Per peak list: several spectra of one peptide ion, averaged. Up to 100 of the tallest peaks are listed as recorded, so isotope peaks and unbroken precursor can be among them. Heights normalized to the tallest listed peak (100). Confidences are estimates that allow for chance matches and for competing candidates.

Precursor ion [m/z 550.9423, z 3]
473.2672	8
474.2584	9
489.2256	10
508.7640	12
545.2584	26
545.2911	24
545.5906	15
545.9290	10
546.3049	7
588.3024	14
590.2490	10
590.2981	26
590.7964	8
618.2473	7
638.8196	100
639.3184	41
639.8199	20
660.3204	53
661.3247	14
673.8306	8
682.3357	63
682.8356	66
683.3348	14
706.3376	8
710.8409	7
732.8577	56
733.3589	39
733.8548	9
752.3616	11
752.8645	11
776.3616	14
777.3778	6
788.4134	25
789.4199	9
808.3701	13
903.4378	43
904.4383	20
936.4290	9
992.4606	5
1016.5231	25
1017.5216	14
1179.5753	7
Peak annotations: y11++ = 638.8196 | y12++ iso1 = 682.8356 | y12++ = 682.3357 | y13++ = 732.8577 | y6 = 660.3204 | y8 = 903.4378 | y11++ iso1 = 639.3184 | y13++ iso1 = 733.3589 | parent-NH3+++ = 545.2584 | y10++ = 590.2981 | y7 = 788.4134 | y9 = 1016.5231 | y5 = 545.2911 | y8 iso1 = 904.4383 | y11++ iso2 = 639.8199 | parent-NH3+++ iso1 = 545.5906 | y9 iso1 = 1017.5216 | y12++ iso2 = 683.3348 | y6 iso1 = 661.3247 | y9++ = 508.7640 | internal PYLD = 489.2256 | parent-NH3+++ iso2 = 545.9290 | y13++ iso2 = 733.8548 | y4 = 474.2584 | y7 iso1 = 789.4199 | y10++ iso1 = 590.7964 | y10 = 1179.5753
Best hit: WTSPYLDKDAEAVR [very high, 99%]
Molecular formula: C74H111N19O24
Theoretical neutral mass: 1649.8049 Da
Share of listed intensity explained: 85%
Backbone bonds with an ion: 10 of 13
Order taken from the database: E11-R14

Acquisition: The sample derives from Zea mays. These are CID spectra.